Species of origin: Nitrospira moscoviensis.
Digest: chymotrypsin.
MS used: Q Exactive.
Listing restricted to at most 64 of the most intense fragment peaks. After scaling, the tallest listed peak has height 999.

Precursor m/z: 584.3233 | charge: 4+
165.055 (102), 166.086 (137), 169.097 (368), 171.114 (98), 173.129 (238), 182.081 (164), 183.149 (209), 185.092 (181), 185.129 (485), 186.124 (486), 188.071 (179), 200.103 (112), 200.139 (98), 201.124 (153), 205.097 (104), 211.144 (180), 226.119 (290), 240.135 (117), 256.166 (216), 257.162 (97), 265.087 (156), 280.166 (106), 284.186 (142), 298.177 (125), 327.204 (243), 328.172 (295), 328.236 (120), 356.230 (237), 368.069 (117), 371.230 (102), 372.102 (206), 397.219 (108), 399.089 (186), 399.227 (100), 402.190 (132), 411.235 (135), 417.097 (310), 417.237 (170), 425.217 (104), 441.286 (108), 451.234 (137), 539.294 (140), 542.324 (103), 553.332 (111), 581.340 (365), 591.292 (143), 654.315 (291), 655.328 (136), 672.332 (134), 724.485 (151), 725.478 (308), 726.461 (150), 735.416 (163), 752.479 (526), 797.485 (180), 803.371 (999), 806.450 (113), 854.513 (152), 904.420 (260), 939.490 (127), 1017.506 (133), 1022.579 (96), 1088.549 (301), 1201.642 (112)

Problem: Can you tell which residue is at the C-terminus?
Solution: Methionine (M)

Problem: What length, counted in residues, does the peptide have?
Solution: It contains 25 residues.

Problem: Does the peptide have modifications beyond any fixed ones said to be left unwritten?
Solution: No modification to report.

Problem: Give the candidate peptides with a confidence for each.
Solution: GKGLPAGPGAAAGKIALTPDRAVDM [secure]

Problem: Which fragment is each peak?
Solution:
| m/z | ion |
|---|---|
| 169.097 | b2-NH3 |
| 186.124 | b2 |
| 200.103 | int(GAA) |
| 226.119 | b3-NH3 |
| 257.162 | int(AGK) |
| 265.087 | y2 |
| 328.236 | a4 |
| 356.230 | b4 |
| 402.190 | y7++ |
| 425.217 | int(PGAAAG) |
| 451.234 | int(PAGPGA) |
| 539.294 | int(PDRAV) |
| 581.340 | b7 |
| 591.292 | y5 |
| 735.416 | b9 |
| 803.371 | y7 |
| 806.450 | b10 |
| 904.420 | y8 |
| 1017.506 | y9 |
| 1088.549 | y10 |

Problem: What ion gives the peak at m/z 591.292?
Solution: The ion y5 gives the peak at m/z 591.292; it corresponds to the last 5 residues (RAVDM), charge 1+.

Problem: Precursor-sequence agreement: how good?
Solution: Calculation gives m/z 584.3204, hence an error of +4.9 ppm.

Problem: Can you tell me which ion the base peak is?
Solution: The identity of the m/z 803.371 peak is y7: the last 7 residues (PDRAVDM), charge 1+.

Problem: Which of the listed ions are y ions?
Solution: y2, y5, y7, y8, y9 and y10.